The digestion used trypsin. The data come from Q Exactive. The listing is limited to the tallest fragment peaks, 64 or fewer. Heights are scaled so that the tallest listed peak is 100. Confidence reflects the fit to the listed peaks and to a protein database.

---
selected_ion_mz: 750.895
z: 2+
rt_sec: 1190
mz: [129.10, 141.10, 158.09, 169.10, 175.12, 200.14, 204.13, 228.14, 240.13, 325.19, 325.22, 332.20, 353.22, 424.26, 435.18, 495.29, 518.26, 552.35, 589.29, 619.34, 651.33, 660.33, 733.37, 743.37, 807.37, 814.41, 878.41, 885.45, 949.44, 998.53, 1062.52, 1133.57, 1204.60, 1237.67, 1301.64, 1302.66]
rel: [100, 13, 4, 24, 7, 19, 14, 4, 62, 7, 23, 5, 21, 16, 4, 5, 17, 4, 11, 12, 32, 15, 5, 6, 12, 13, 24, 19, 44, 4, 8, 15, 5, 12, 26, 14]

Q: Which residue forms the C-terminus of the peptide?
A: Lysine (K)

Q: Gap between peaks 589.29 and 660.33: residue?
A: The residue matching the gap of 71.04 is alanine (A), residue mass 71.04.

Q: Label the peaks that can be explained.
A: 129.10 -> y1-18 | 200.14 -> b2 | 204.13 -> y2 | 240.13 -> internal PAA | 332.20 -> y3 | 353.22 -> internal PAAI | 424.26 -> internal PAAIA | 495.29 -> internal PAAIAA | 518.26 -> y5 | 552.35 -> b6 | 589.29 -> y6 | 619.34 -> y14-64^2+ | 651.33 -> y14^2+ | 660.33 -> y7 | 743.37 -> y8-64 | 807.37 -> y8 | 814.41 -> y9-64 | 878.41 -> y9 | 885.45 -> y10-64 | 949.44 -> y10 | 998.53 -> y11-64 | 1062.52 -> y11 | 1133.57 -> y12 | 1204.60 -> y13 | 1301.64 -> y14

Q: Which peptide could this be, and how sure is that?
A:
#1 AKPAAIAAM(+15.99)AAGEQGK	0.99

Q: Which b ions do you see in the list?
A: b2 and b6.

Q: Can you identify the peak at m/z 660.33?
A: At m/z 660.33: y7, corresponding to the last 7 residues (AAGEQGK), charge 1+.

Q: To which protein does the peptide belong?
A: DSBA-like thioredoxin domain protein (MXAN_3206, Q1D7G6), residues 14 to 29.

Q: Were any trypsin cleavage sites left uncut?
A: It has none.